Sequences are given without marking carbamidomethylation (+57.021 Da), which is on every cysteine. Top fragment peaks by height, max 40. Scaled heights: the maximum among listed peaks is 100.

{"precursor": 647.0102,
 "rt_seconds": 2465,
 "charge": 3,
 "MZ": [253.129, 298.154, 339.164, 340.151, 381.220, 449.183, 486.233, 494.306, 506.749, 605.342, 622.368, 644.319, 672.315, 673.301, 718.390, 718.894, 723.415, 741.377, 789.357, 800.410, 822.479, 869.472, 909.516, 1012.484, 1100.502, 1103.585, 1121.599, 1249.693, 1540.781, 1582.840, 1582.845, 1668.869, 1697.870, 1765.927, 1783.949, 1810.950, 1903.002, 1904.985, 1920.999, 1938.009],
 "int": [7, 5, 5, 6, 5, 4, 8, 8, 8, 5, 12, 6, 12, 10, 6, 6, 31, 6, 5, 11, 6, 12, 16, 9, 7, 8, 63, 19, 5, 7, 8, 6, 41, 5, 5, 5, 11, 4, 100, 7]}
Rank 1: unassigned

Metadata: The sample was prepared from Chryseobacterium nematophagum. Sample conditions: material: culture supernatant (secreted proteins); genotype: wild type; time: overnight culture; extract: TCA precipitation. The protease here was trypsin. Instrument used: timsTOF HT.